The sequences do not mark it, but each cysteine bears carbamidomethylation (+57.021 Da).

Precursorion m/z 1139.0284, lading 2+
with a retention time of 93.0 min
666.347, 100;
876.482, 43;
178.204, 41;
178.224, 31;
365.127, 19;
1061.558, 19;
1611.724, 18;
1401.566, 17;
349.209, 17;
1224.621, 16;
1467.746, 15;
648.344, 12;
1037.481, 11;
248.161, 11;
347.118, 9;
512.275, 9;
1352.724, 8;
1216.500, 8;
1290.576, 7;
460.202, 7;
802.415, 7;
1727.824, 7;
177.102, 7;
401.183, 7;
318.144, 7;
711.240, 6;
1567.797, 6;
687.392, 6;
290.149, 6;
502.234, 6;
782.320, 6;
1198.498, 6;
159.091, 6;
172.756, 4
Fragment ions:
- 248.161: y2
- 349.209: y3
- 512.275: y4
- 666.347: y6
- 876.482: y8
- 1061.558: y10
- 1224.621: y11
- 1352.724: y12
- 1467.746: y13
- 365.127: b3
- 711.240: b5
- 1216.500: b9
- 1401.566: b11
- 1611.724: b13
- 648.344: y6-H2O
- 347.118: b3-H2O
- 1198.498: b9-H2O
- 177.102: a2
- 318.144: int PGY
- 159.091: immonium W
Interpretation: GFCWCVDKYGQPLPGYTTK
Match confidence: very strong, 99%
Also possible: nothing close
Modified residues: only the fixed ones | Calculated mass: 2276.0394 Da | Error: +1.2 ppm | Bond coverage: 11 of 18 | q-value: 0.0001 | Measured neutral mass: 2276.042 Da

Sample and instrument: The biological source of the sample is Macaca mulatta. Recorded for this sample: material: depleted plasma; health: cortical injury of primary motor cortex; time: 14 days after injury (before second infusion). Proteins were digested with trypsin. Run on Orbitrap Fusion Lumos, fragmented with HCD.